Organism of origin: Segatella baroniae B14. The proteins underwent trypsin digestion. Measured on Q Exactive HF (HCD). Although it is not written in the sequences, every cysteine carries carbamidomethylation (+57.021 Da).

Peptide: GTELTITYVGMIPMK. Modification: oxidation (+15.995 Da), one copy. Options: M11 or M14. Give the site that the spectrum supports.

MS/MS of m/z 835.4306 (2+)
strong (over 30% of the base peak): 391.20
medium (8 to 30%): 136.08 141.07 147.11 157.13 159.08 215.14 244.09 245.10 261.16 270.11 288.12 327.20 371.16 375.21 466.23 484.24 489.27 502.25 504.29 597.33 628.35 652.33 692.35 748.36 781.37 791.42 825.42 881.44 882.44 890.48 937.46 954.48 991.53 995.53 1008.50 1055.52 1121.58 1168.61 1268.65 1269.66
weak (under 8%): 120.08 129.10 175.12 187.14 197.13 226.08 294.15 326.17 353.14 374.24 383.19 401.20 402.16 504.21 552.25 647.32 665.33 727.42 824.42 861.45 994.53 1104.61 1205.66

Placement on M14 fits y2 at 294.15, y3 at 391.20 and y4 at 504.29; placement on M11 does not. It sits on M14: GTELTITYVGMIPM(+15.99)K.

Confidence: almost certain, 99%
Peak annotations: y1-H2O at 129.10; imm. Y at 136.08; b2-H2O at 141.07; y1 at 147.11; b2 at 159.08; internal LT-CO at 187.14; internal LT-H2O at 197.13; internal LT at 215.14; internal PM(+15.99) at 245.10; b3-H2O at 270.11; b3 at 288.12; y2 at 294.15; y3-CH4SO at 327.20; b4-H2O at 383.19; y3 at 391.20; b4 at 401.20; b5-H2O at 484.24; b5 at 502.25; y4 at 504.29; b6-H2O at 597.33; y6 at 692.35; y7-CH4SO at 727.42; y7 at 791.42; y8-CH4SO at 890.48; y8-NH3 at 937.46; y8 at 954.48; y9-CH4SO at 991.53; y9 at 1055.52; y10-CH4SO at 1104.61; y10 at 1168.61; y11-CH4SO at 1205.66; y11 at 1269.66
Probable co-eluting peptide: GTNEFLAGVEYDINK (2+, m/z 835.40): y2 at 261.16; y3 at 374.24; b4 at 402.16; y4 at 489.27; y5 at 652.33; y6 at 781.37; y9 at 1008.50; y10 at 1121.58; y11 at 1268.65